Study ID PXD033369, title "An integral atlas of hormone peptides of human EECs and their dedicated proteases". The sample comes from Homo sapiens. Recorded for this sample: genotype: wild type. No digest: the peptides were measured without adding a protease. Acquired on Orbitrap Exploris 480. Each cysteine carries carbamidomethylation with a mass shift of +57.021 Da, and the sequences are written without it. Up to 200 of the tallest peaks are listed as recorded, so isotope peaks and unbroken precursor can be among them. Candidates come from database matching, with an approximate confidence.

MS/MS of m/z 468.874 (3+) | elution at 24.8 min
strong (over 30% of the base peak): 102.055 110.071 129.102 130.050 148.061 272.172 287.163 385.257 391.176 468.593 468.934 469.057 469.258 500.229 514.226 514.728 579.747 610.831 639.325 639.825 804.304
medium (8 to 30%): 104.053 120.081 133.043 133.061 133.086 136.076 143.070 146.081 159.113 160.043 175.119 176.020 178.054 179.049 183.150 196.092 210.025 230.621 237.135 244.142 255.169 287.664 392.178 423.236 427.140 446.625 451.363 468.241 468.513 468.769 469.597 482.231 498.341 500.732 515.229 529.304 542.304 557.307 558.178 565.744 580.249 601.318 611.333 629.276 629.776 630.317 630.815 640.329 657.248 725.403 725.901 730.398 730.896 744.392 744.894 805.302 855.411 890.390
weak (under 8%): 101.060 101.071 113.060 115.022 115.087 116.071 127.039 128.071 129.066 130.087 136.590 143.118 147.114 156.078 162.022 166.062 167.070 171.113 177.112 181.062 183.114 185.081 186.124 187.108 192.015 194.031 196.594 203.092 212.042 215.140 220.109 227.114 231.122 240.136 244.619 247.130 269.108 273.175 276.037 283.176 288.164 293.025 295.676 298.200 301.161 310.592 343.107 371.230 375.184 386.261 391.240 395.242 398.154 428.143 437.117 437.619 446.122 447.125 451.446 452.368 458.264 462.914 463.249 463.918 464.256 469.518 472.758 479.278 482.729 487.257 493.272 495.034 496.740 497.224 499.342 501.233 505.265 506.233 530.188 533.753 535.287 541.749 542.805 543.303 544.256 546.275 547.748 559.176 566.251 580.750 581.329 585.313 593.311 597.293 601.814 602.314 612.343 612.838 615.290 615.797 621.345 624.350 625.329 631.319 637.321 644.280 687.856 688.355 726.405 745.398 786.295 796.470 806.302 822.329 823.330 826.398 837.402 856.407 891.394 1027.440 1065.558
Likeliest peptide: SRM(+15.99)PICEHMVE [99%]
Mods: oxidation on M3; Calculated mass: 1403.5996 Da; Protein: Serine protease inhibitor Kazal-type 4 (SPINK4, O60575); Precursor neutral mass: 1403.600 Da; Stretches of unproven order: S1-R2
Assignments:
mz,ion
148.061,y1
247.130,y2
644.280,y5
804.304,y6
244.142,b2
391.176,b3
196.092,b3++
244.619,b4++
601.318,b5
301.161,b5++
890.390,b7
1027.440,b8
514.226,b8++
579.747,b9++
629.276,b10++
130.050,y1-H2O
497.224,y4-H2O
786.295,y6-H2O
227.114,b2-NH3
398.154,int EHM
427.140,int CEH
558.178,int CEHM
102.055,Imm-E
104.053,Imm-M
110.071,Imm-H
133.043,Imm-C(cam)
196.594,b3++ iso1
392.178,b3 iso1
428.143,int CEH iso1
514.728,b8++ iso1
515.229,b8++ iso2
580.249,b9++ iso1
580.750,b9++ iso2
629.776,b10++ iso1
805.302,y6 iso1
806.302,y6 iso2
891.394,b7 iso1